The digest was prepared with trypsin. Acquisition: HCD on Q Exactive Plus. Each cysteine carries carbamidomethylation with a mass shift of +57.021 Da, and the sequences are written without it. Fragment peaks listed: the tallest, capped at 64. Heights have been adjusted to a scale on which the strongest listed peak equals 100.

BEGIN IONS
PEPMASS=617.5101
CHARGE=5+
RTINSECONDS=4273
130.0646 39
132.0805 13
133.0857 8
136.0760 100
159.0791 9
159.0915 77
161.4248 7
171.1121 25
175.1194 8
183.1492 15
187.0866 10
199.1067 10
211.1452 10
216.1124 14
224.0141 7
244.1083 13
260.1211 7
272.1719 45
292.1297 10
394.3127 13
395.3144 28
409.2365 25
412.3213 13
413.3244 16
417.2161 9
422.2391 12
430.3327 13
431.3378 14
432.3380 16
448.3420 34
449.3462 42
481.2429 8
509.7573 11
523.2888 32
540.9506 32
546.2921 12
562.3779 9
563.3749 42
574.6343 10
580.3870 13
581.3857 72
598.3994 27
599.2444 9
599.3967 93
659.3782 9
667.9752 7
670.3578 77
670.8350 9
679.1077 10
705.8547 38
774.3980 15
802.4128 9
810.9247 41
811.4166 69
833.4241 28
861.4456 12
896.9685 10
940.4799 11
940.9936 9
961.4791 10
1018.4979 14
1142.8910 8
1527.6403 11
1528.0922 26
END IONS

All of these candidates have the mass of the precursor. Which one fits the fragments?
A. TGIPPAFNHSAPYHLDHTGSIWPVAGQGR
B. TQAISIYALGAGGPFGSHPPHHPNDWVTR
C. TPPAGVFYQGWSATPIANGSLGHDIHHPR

The answer is TPPAGVFYQGWSATPIANGSLGHDIHHPR, option C.

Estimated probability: 98%
Fragment ions: 175.1194 -> y1+ +R, 272.1719 -> y2+ +P, 409.2365 -> y3+ +H, 546.2921 -> y4+ +H, 659.3782 -> y5+ +I, 774.3980 -> y6+ +D, 705.8547 -> y13++, 810.9247 -> y15++ +PI, 540.9506 -> y15+++, 861.4456 -> y16++ +T, 574.6343 -> y16+++, 896.9685 -> y17++ +A, 940.4799 -> y18++ +S, 199.1067 -> b2+ +TP, 523.2888 -> b6+, 670.3578 -> b7+ +F, 833.4241 -> b8+ +Y, 961.4791 -> b9+ +Q, 1018.4979 -> b10+ +G, 802.4128 -> y15-NH3++, 171.1121 -> a2+, 183.1492 -> int PI-CO, 211.1452 -> int PI, 216.1124 -> int GW-CO, 244.1083 -> int GW, 292.1297 -> int YQ, 422.2391 -> int PPAGV, 136.0760 -> immonium Y, 159.0915 -> immonium W